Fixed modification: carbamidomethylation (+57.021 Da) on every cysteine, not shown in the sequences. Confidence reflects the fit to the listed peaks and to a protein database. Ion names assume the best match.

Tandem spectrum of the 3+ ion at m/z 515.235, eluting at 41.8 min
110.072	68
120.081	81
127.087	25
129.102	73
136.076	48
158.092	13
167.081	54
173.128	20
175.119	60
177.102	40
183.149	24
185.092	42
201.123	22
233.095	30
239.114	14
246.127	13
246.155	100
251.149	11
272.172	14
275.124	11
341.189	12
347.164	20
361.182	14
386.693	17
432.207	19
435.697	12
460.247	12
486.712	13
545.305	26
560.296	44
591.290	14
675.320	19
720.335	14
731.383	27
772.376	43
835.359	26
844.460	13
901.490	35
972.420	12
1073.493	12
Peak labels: y1 +R = 175.119; y2 +A = 246.155; y3 +D = 361.182; y4 +V = 460.247; y5 +M = 591.290; y6 +E = 720.335; y7 +D = 835.359; y8 +H = 972.420; y8^2+ = 486.712; y1-17 = 158.092; a2 = 233.095; immonium H = 110.072
Rank 1: EMPLTHDEMVDAR (99%)
Modified residues: none
Elemental formula: C63H102N18O23S2
Cleavages seen: 8 of 12
Source protein: NADH dehydrogenase [ubiquinone] 1 beta subcomplex subunit 7 (DPMN_082328, A0A9D3Y9U3)
Residues: 47-59
Organism: Dreissena polymorpha
Precursor neutral mass: 1542.683 Da

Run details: Sample from Dreissena polymorpha. The protease used was trypsin. The data come from Q Exactive HF.